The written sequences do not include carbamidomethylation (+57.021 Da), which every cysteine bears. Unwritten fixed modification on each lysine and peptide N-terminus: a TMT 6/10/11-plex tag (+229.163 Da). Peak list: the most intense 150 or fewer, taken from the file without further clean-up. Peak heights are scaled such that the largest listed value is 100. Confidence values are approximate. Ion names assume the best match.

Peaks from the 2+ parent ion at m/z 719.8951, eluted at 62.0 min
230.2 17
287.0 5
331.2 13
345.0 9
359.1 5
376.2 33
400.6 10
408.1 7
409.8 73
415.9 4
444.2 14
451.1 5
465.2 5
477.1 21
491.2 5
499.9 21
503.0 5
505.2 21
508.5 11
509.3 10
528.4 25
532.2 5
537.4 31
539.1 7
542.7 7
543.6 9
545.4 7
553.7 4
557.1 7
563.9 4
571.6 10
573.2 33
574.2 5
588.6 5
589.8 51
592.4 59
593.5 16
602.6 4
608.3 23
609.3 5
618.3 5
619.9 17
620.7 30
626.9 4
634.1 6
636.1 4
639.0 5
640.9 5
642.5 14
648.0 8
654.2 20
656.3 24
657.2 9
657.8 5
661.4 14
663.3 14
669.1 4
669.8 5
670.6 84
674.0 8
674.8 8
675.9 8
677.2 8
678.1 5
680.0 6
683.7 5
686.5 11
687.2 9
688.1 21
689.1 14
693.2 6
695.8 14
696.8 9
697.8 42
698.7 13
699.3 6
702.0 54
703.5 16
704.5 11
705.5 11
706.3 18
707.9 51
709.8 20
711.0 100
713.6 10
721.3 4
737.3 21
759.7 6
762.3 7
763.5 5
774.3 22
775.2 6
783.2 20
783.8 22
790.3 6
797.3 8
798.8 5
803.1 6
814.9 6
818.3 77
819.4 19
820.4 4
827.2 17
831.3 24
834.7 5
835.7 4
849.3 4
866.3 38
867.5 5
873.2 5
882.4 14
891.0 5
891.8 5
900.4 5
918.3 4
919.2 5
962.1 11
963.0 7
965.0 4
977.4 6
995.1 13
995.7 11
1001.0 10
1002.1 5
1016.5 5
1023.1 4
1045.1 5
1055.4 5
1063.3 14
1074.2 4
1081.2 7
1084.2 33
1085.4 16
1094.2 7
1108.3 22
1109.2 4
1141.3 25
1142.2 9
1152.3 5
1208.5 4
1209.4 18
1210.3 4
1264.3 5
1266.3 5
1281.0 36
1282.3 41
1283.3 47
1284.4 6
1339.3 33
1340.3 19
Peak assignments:
m/z 376.2: y1
m/z 477.1: y2
m/z 608.3: y3
m/z 737.3: y4
m/z 866.3: y5
m/z 331.2: b1
m/z 444.2: b2
m/z 573.2: b3
m/z 831.3: b5
m/z 1063.3: b7
m/z 849.3: y5-NH3
m/z 977.4: y6-H2O
m/z 711.0: p-H2O++
m/z 574.2: b3 isotope
m/z 609.3: y3 isotope
m/z 867.5: y5 isotope
Sequence: TLEEEMTK
Confidence: 0.99
Could also be: -
Modifications: only the fixed ones; Calculated mass: 1437.7791 Da; Precursor mass error: -2.4 ppm; Intensity explained: 16%; Source protein: Protein disulfide-isomerase (P4hb, P09103); Location: 321-328; Species: Mus musculus; Peptide ends: one end was not made by the enzyme; Stretches of unproven order: none

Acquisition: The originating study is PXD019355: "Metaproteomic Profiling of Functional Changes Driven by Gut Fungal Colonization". The biological source of the sample is Mus musculus. Recorded for this sample: material: jejunal tissue. The proteins underwent trypsin digestion. Setup: Orbitrap Fusion Lumos, CID. Fragment m/z values are accurate only to about 0.5.